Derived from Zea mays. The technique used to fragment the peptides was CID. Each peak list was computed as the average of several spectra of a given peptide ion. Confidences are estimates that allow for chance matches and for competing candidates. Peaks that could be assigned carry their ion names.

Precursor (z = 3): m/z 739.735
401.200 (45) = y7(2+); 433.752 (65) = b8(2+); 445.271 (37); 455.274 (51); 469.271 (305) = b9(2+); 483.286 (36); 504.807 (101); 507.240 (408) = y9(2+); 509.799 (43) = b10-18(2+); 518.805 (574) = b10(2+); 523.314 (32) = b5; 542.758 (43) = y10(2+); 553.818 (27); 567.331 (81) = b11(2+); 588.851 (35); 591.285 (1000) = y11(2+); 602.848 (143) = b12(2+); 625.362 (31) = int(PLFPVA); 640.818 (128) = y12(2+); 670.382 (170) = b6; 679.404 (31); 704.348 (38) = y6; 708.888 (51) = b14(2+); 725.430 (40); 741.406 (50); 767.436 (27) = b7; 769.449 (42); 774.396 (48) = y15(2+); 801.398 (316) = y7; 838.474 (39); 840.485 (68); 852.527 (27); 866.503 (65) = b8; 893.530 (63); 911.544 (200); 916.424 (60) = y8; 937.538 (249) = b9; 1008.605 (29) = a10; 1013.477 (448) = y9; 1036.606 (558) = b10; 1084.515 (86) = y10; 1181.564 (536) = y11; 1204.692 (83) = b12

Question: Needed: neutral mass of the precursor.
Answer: (m/z − 1.00728) × 3 = 2216.183 Da.

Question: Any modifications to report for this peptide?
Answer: No, none.

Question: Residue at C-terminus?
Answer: R = arginine.

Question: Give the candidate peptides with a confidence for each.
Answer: PSKPLFPVAVPAPDPSDEVVR 99%

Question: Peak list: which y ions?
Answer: y6, y7, y8, y9, y10, y11, y12 and y15.

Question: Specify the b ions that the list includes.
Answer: b5, b6, b7, b8, b9, b10, b11, b12 and b14.